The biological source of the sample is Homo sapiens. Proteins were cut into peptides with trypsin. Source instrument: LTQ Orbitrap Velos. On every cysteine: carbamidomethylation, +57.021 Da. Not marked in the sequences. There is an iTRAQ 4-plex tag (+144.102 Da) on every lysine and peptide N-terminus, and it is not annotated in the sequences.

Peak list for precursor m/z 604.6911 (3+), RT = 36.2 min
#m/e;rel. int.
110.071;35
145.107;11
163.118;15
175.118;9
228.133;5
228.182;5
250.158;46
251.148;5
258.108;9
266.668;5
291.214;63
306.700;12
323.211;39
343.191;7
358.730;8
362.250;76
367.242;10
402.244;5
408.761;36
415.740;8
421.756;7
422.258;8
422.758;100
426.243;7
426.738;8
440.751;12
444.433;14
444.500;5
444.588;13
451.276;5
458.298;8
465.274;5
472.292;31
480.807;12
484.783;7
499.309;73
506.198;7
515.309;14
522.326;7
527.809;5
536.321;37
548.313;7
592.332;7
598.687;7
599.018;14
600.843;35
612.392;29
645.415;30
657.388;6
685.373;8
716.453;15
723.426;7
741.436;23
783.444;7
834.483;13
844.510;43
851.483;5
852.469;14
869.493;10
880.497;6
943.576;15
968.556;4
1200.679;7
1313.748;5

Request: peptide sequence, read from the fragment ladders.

The neutral mass is 1811.051 Da for the 3+ precursor at m/z 604.6911.

The y ladder begins at 19.018 (water plus a proton) and is read from the C-terminus:
y1 291.214: +272.196 = K(+144.10)
y2 362.250: +71.036 = A
y3 499.309: +137.059 = H
y4 612.392: +113.083 = L/I
y5 741.436: +129.044 = E
y6 869.493: +128.057 = Q
y7 968.556: +99.063 = V
Last y -> MH+ (whole peptide): 843.50 = a gap (residues unknown)

b series, reading in from the N-terminus, initial value a proton (1.007):
b(n) 645.415: +644.408 = a gap (residues unknown)
b(n) 716.453: +71.038 = A
b(n) 844.510: +128.057 = Q
b(n) 943.576: +99.066 = V
b(n) 1200.679: +257.103 = perhaps A + W, or C(+57.02) + P, or E + Q (order unknown)

Together the steps give <644.408>AQVQELHAK, with each open stretch written as its mass. Each L may be isoleucine.

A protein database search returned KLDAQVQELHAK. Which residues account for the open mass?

- [iTRAQ4plex]-K[iTRAQ4plex]LD: calculated 644.410, observed 644.408
The whole peptide comes to 1811.063 Da, against 1811.051 measured.

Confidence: very high
Fragment ions:
291.214 → y1
362.250 → y2
499.309 → y3
250.158 → y3++
612.392 → y4
306.700 → y4++
741.436 → y5
869.493 → y6
968.556 → y7
484.783 → y7++
645.415 → b3
323.211 → b3++
716.453 → b4
358.730 → b4++
844.510 → b5
422.758 → b5++
943.576 → b6
472.292 → b6++
536.321 → b7++
1200.679 → b8
600.843 → b8++
657.388 → b9++
723.426 → y5-H2O
851.483 → y6-H2O
852.469 → y6-NH3
426.243 → y6-H2O++
426.738 → y6-NH3++
527.809 → b7-NH3++
592.332 → b8-NH3++
598.687 → precursor-H2O+++
599.018 → precursor-NH3+++
228.133 → int(QV)
251.148 → int(LH)
258.108 → int(QE)
110.071 → immonium H
145.107 → intact tag